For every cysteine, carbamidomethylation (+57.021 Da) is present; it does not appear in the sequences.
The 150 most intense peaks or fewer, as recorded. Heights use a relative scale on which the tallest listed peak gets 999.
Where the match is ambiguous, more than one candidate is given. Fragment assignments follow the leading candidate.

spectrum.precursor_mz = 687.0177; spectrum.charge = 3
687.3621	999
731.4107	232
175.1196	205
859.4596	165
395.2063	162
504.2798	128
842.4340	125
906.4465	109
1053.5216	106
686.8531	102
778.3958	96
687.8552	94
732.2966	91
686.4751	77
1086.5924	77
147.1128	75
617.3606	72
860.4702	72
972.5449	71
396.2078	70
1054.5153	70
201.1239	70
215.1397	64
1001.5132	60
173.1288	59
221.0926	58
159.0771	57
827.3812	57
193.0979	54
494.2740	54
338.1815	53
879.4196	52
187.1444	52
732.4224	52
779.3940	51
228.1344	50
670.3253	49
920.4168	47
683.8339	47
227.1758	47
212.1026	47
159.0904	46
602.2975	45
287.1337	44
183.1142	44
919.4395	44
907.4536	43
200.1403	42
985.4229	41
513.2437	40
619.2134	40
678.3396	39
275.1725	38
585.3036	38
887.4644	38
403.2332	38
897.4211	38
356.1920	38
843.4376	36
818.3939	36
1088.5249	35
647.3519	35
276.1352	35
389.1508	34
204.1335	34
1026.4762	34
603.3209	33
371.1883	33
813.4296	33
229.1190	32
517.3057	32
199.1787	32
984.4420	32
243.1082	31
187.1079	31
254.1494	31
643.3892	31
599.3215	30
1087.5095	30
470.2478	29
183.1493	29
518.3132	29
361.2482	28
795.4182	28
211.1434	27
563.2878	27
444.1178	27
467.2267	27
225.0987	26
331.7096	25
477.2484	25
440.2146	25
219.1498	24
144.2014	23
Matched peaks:
ion	m/z
y1+	147.1128
y3+	275.1725
y4+	403.2332
y5+	504.2798
y6+	617.3606
y7+	731.4107
y8+	859.4596
y9+	972.5449
y10+	1086.5924
b2+	159.0771
b3+	287.1337
b6+	619.2134
b7+	732.2966
y2-H2O+	200.1403
y2-NH3+	201.1239
y8-NH3+	842.4340
y11-NH3++	599.3215
b8-H2O+	827.3812
int LQN	356.1920
int CDL	389.1508
y8-NH3+ iso1	843.4376
y8+ iso1	860.4702
Top hit: SAQGCDLLQNLQNITQGAK (prob. 0.99)
Mods: only the fixed ones | Molecular formula: C84H143N27O31S

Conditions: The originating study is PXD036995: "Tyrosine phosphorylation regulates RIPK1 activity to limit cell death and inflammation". This one is from Homo sapiens. The study asks how tyrosine phosphorylation of RIPK1 regulates TNF-induced cell death and inflammation. For the proteomics part, Flag-tagged human RIPK1 was overexpressed in HEK293T cells and immunoprecipitated to identify associated proteins, including candidate kinases, by LC-MS/MS of excised gel bands. Recorded for this sample: strain: HEK293T; material: cells; genotype: overexpression of Flag-tagged human RIPK1; treatment: anti-Flag pull-down of Flag-RIPK1; extract: anti-Flag immunoprecipitate, in-gel tryptic digest. Digested with trypsin. Mass spectrometer Orbitrap Fusion, fragmentation HCD.